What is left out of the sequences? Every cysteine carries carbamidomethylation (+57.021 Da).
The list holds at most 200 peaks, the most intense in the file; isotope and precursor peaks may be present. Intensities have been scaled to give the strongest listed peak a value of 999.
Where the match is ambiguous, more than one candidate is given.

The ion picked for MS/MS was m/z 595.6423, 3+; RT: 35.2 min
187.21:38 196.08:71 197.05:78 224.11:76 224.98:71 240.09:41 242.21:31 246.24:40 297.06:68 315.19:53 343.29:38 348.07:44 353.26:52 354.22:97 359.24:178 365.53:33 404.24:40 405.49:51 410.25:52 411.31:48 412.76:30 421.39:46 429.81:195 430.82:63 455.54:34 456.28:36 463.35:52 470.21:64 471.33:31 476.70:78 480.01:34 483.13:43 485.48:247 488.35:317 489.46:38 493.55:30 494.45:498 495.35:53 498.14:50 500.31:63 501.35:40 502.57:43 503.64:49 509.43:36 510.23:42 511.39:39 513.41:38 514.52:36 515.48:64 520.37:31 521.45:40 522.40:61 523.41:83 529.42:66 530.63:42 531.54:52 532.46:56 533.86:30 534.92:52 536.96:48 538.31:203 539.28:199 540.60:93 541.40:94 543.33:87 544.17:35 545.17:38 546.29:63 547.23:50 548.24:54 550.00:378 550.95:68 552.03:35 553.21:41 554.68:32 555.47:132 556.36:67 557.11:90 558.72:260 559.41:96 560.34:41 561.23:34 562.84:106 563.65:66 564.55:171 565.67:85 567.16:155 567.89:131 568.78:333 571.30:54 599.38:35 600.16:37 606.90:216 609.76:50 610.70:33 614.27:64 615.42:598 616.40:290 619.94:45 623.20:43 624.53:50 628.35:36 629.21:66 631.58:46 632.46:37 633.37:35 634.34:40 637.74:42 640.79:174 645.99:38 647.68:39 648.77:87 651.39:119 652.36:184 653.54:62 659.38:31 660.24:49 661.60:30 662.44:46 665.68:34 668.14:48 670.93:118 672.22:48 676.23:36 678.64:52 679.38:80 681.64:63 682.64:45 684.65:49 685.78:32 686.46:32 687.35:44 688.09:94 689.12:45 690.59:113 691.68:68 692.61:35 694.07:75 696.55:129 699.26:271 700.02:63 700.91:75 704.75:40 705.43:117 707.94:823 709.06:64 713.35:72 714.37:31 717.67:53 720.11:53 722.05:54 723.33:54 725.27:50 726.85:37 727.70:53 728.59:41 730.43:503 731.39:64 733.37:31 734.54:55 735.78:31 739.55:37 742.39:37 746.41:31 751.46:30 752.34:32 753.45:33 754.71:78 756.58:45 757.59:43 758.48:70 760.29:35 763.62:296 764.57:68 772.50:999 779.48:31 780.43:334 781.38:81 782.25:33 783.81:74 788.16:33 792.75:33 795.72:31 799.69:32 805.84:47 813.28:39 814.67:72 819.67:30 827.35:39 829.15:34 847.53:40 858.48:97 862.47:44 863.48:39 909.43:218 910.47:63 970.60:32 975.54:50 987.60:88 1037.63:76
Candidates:
- QLEGQLEEKNQELAR - 0.99
Modifications: none
Chemical formula: C74H125N23O28
Theoretical neutral mass: 1783.9064 Da
Matched intensity: 41%
Bonds covered: 11 of 14
Observed mass: 1783.905 Da
Order not fixed by the main ion series: Q1-L2, N10-Q11, A14-R15
Matched peaks:
- 242.21: b2
- 246.24: y2
- 354.22: b3-NH3
- 359.24: y3
- 429.81: y7 2+
- 485.48: y8-H2O 2+
- 488.35: y4
- 489.46: y4 iso1
- 494.45: y8 2+
- 538.31: b5-H2O
- 550.00: y9-H2O 2+
- 558.72: y9 2+
- 615.42: y10 2+
- 651.39: b6-H2O
- 652.36: b6-NH3
- 653.54: b6-NH3 iso1
- 679.38: y11 2+
- 707.94: y12 2+
- 730.43: y6
- 731.39: y6 iso1
- 763.62: y13-H2O 2+
- 772.50: y13 2+
- 780.43: b7-H2O
- 781.38: b7-H2O iso1
- 858.48: y7
- 909.43: b8-H2O
- 910.47: b8-H2O iso1
- 987.60: y8

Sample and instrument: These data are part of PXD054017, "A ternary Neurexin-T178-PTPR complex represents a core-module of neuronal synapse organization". Species listed for the study: Mus musculus and Rattus norvegicus. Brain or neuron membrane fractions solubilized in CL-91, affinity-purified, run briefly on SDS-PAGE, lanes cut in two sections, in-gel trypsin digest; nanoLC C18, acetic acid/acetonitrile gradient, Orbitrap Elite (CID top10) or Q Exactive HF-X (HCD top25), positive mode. Sample details: material: brain membrane fraction; genotype: NRX3 knockout; treatment: affinity purification with anti-NRX3; method: Orbitrap Elite, CID top10. The enzyme used for digestion was trypsin. Fragment ions were generated by CID. Expect fragment mass errors of up to 0.5 m/z.